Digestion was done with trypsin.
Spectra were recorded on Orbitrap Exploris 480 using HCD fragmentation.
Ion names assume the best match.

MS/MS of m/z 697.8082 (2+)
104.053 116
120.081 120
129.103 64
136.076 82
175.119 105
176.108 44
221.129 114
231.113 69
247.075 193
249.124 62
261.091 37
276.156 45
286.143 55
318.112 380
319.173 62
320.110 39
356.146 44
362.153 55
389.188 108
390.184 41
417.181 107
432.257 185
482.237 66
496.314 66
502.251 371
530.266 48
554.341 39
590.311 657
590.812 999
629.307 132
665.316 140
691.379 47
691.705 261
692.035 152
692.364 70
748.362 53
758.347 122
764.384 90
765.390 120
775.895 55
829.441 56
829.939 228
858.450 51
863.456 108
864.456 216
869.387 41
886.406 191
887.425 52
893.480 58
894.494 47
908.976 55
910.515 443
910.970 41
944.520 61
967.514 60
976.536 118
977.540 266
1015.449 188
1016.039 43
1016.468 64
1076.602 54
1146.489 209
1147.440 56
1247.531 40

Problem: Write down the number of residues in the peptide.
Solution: It has 11 residues.

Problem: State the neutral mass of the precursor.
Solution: Neutral mass: 1393.602 Da; formula: (m/z − 1.00728) × 2.

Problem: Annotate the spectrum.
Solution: 104.05 = Imm-M, 120.08 = Imm-F, 136.08 = Imm-Y, 175.12 = y1, 221.13 = a2, 231.11 = b2-H2O, 249.12 = b2, 319.17 = y3, 362.15 = b3-H2O, 482.24 = y4, 629.31 = y5, 758.35 = y6, 869.39 = y7-NH3, 886.41 = y7, 1015.45 = y8, 1146.49 = y9, 1247.53 = y10

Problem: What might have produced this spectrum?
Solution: FTMEQEFYSGR (99%)
Probably co-isolated: MDAVIVVYPEEK [z=2] - 247.08 = b2, 276.16 = y2, 318.11 = b3, 417.18 = b4, 502.25 = y4, 530.27 = b5, 665.32 = y5, 764.38 = y6, 863.46 = y7, 976.54 = y8